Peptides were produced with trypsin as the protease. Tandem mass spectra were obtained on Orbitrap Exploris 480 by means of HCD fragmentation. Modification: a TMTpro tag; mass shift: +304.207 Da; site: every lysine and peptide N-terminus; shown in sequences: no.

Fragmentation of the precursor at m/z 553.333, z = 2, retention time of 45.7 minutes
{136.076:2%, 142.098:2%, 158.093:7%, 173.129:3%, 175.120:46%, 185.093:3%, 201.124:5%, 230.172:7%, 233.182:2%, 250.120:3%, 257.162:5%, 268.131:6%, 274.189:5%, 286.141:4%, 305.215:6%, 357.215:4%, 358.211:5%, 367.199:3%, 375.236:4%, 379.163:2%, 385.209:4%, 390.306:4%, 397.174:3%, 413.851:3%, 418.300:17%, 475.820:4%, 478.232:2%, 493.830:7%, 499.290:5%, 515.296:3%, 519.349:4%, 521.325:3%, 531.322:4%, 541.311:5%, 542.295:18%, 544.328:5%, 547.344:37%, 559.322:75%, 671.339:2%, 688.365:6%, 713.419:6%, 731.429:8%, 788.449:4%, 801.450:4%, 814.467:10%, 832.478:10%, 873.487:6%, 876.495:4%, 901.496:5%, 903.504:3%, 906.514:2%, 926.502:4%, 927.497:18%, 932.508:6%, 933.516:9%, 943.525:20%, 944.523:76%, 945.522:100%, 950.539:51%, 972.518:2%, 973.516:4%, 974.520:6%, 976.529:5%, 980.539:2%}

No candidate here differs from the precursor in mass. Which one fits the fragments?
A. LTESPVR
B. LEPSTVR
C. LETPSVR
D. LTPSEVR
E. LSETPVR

LEPSTVR, candidate B.

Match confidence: high
Assignments: 158.093 is y1-NH3 | 175.120 is y1 | 257.162 is y2-NH3 | 268.131 is internal-PST-H2O | 274.189 is y2 | 286.141 is internal-PST | 305.215 is whole tag | 358.211 is y3-NH3 | 375.236 is y3 | 385.209 is internal-PSTV | 390.306 is a1 | 418.300 is b1 | 519.349 is a2 | 541.311 is y5-H2O | 542.295 is y5-NH3 | 544.328 is prec-H2O^2 | 547.344 is b2 | 559.322 is y5 | 671.339 is y6-NH3 | 688.365 is y6 | 713.419 is b4-H2O | 731.429 is b4 | 814.467 is b5-H2O | 832.478 is b5